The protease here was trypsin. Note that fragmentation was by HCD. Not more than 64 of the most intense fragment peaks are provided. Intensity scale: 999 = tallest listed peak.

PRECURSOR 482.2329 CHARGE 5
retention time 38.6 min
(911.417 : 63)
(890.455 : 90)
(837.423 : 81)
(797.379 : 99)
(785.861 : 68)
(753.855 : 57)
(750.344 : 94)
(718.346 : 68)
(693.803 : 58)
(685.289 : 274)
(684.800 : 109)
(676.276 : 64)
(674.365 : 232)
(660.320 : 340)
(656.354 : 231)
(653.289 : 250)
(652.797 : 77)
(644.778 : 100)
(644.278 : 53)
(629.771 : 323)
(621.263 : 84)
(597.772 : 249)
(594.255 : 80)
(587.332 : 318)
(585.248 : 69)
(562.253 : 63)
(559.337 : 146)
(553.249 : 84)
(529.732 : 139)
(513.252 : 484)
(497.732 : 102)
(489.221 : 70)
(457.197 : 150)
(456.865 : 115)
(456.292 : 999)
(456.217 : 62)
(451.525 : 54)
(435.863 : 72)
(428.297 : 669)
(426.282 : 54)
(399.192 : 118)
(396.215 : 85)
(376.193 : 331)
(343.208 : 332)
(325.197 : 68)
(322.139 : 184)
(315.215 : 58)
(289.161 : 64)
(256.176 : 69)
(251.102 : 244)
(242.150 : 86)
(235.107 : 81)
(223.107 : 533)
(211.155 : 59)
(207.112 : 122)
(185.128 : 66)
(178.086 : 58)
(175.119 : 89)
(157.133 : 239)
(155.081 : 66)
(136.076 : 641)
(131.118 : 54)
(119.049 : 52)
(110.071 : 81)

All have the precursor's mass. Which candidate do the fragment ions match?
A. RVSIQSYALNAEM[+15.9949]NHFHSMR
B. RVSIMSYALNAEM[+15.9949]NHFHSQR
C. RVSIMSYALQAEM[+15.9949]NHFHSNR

C, that is, RVSIMSYALQAEM[+15.9949]NHFHSNR.

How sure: 0.99
Ion assignments:
imm. H: 110.071
imm. Y: 136.076
internal AL-CO: 157.133
y1+: 175.119
internal AL: 185.128
internal YA-CO: 207.112
internal SY-CO: 223.107
internal YA: 235.107
internal LQ: 242.150
internal SY: 251.102
b2+: 256.176
y2+: 289.161
a3+: 315.215
internal SYA: 322.139
b3-H2O+: 325.197
b3+: 343.208
y3+: 376.193
y6++: 399.192
a4+: 428.297
y7++: 456.217
b4+: 456.292
y8-CH4SO++: 497.732
y4+: 513.252
y8++: 529.732
a5+: 559.337
y9-CH4SO++: 562.253
y9-H2O++: 585.248
b5+: 587.332
y9++: 594.255
y10-CH4SO++: 597.772
y10-NH3++: 621.263
y10++: 629.771
b6-H2O+: 656.354
y5+: 660.320
b6+: 674.365
y11-H2O++: 684.800
y11-NH3++: 685.289
y11++: 693.803
y12-CH4SO++: 718.346
y12++: 750.344
y13++: 785.861
y6+: 797.379
b7+: 837.423
b8-H2O+: 890.455
y7+: 911.417